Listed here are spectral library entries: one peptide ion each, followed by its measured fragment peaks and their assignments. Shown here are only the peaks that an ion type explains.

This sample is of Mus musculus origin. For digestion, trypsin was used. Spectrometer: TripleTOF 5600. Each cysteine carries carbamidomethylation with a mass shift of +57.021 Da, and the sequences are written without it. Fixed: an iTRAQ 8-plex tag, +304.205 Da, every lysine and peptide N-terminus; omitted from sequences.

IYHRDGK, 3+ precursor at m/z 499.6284
305.213 22 tag ion
390.302 13 a1
418.295 100 b1
451.318 27 y1
508.339 29 y2
605.352 3 y3-18
623.369 19 y3
874.529 2 b4
Probability correct: 90%

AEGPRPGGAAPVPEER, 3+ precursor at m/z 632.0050
158.093 39 y1-17
175.116 91 y1
376.251 48 b1
530.255 74 y4
726.372 83 y6
868.436 40 y8
925.484 50 y9
1079.535 52 y11
1079.572 100 b9-18
1168.641 75 b10
1389.727 66 y14
Probability correct: 99%